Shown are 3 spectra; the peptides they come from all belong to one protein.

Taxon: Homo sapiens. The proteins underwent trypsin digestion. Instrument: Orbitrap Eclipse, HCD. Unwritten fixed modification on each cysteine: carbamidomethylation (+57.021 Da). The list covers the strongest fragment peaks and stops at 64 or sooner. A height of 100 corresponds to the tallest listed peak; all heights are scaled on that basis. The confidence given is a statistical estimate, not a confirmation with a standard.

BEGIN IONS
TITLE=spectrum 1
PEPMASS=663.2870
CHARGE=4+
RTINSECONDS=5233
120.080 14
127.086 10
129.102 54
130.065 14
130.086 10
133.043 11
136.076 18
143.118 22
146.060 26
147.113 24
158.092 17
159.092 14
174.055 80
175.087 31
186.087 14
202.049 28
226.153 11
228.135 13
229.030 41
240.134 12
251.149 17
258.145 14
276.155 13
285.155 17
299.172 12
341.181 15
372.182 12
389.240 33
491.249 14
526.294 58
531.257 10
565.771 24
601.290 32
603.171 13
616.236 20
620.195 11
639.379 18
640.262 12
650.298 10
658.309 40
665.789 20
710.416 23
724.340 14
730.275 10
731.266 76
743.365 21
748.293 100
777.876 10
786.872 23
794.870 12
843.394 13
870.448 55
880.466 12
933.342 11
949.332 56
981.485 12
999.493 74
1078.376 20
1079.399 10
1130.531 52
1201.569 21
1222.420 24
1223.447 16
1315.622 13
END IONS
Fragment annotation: 147.113 [y_1]; 276.155 [y_2]; 389.240 [y_3]; 526.294 [y_4]; 639.379 [y_5]; 710.416 [y_6]; 870.448 [y_7]; 999.493 [y_8]; 1130.531 [y_9]; 565.771 [y_9^2]; 1201.569 [y_10]; 601.290 [y_10^2]; 1315.622 [y_11]; 658.309 [y_11^2]; 743.365 [y_13^2]; 786.872 [y_14^2]; 226.153 [b_2]; 341.181 [b_3]; 616.236 [b_5]; 731.266 [b_6]; 949.332 [b_7]; 1078.376 [b_8]; 1222.420 [b_10]; 129.102 [y_1-H2O]; 130.086 [y_1-NH3]; 258.145 [y_2-H2O]; 981.485 [y_8-H2O]; 491.249 [y_8-H2O^2]; 777.876 [y_14-H2O^2]; 158.092 [int NA-CO]; 186.087 [int NA]; 228.135 [int LN]; 251.149 [int LH]; 285.155 [int GLN]; 299.172 [int LNA]; 603.171 [int PDCDD]; 133.043 [C(cam) immonium]; 159.092 [W immonium]
Putative peptide: KPDCDDW[Dioxidation]ESGLNAMECALHLEK
Reliability: 0.90
Other contenders: nothing close

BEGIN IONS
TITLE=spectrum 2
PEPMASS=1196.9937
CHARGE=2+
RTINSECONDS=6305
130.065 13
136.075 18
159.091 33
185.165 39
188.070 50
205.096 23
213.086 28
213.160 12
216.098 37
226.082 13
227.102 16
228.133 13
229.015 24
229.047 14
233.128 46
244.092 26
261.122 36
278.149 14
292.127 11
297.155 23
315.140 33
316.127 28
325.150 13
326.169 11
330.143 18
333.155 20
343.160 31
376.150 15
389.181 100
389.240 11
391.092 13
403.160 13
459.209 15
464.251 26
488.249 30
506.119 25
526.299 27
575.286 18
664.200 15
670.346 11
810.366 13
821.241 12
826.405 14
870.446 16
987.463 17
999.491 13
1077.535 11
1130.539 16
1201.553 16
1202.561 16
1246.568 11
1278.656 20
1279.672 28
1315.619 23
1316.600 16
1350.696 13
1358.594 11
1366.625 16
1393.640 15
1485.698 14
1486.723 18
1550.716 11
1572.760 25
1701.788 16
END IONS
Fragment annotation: 389.240 [y_3]; 526.299 [y_4]; 870.446 [y_7]; 999.491 [y_8]; 1130.539 [y_9]; 1201.553 [y_10]; 1315.619 [y_11]; 1485.698 [y_13]; 1572.760 [y_14]; 1701.788 [y_15]; 391.092 [b_3]; 506.119 [b_4]; 821.241 [b_6]; 159.091 [W immonium]; 1202.561 [y_10 13C]
Putative peptide: DCDDWESGLNAMECALHLEK
Reliability: 0.99
Other contenders: nothing close

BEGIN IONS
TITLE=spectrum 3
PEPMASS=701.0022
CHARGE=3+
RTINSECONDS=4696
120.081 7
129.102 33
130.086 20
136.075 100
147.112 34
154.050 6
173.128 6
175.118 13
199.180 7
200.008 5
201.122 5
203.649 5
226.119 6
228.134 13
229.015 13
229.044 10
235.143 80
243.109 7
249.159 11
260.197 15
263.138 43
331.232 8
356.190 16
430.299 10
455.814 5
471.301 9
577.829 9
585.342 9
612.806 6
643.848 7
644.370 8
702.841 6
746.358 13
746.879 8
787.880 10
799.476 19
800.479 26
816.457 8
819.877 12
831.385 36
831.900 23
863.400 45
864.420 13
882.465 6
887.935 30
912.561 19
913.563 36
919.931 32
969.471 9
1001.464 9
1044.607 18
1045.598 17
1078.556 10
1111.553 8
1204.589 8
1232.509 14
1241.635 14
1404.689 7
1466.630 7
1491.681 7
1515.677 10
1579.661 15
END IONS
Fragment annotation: 147.112 [y_1]; 260.197 [y_2]; 331.232 [y_3]; 430.299 [y_4]; 816.457 [y_7]; 1078.556 [y_9]; 1404.689 [y_11]; 702.841 [y_11^2]; 746.358 [y_12^2]; 819.877 [y_13^2]; 863.400 [y_14^2]; 919.931 [y_15^2]; 1001.464 [y_16^2]; 263.138 [b_2]; 129.102 [y_1-H2O]; 130.086 [y_1-NH3]; 612.806 [y_10-NH3^2]; 787.880 [y_13-CH4SO^2]; 887.935 [y_15-CH4SO^2]; 969.471 [y_16-CH4SO^2]; 235.143 [a_2]; 173.128 [int LS-CO]; 201.122 [int LS]; 120.081 [F immonium]; 136.075 [Y immonium]
Putative peptide: VYLSM[Oxidation]SYYFDRDDVALK
Reliability: 0.99
Other contenders: nothing close

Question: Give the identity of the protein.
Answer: Ferritin heavy chain (FTH1, P02794).

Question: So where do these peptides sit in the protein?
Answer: VYLSMSYYFDRDDVALK (34-50), KPDCDDWESGLNAMECALHLEK (88-109), DCDDWESGLNAMECALHLEK (90-109).

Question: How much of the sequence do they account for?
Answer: covered=39; length=183 residues; coverage=21%